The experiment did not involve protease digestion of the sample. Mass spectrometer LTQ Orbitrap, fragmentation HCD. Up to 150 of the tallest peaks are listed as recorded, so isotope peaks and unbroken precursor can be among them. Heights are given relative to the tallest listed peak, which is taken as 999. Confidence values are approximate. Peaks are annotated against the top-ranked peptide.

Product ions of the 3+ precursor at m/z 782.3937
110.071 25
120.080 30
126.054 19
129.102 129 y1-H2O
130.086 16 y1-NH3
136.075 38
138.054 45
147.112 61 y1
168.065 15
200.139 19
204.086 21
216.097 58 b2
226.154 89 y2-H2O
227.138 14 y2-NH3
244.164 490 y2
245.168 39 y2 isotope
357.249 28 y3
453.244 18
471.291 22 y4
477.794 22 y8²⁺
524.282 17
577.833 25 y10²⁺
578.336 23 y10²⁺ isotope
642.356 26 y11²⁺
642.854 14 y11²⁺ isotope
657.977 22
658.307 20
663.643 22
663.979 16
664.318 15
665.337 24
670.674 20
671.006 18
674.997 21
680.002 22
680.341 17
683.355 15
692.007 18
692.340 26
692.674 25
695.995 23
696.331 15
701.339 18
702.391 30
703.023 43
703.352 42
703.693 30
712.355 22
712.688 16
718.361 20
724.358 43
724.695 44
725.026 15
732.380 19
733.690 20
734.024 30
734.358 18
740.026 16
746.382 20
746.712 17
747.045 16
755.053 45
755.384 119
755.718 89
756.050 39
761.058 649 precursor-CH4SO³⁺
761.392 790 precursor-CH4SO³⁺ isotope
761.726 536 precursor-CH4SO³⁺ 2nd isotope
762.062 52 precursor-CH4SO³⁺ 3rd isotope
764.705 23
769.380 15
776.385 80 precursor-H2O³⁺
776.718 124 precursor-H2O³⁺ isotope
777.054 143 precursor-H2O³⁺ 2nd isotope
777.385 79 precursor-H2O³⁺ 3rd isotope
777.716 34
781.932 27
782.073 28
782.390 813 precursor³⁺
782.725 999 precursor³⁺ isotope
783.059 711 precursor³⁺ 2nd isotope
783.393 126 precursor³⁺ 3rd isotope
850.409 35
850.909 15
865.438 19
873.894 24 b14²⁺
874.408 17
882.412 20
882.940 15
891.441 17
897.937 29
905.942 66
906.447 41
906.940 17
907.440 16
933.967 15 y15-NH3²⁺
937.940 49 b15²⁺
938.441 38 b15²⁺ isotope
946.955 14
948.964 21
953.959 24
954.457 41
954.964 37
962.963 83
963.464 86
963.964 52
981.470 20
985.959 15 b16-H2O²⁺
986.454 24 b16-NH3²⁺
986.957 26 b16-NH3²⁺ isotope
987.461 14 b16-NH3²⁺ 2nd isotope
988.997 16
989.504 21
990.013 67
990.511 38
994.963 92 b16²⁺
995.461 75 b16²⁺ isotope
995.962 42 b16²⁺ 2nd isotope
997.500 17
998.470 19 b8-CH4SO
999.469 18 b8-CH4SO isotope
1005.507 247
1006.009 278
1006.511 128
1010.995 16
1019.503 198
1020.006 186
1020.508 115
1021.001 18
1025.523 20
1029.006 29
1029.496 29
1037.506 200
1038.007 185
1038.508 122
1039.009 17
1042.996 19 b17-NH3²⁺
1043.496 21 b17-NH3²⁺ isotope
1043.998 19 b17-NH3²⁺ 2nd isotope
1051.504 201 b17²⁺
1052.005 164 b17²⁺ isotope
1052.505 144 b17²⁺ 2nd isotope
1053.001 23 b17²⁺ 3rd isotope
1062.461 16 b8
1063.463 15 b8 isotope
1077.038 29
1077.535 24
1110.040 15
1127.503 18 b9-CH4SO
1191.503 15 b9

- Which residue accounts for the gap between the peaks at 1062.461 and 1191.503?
  Difference 129.042, in line with glutamate (E) (residue mass 129.043).

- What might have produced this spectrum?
  #1 SQVM(+15.99)REWEEAERQAKNLPK (prob. 0.99)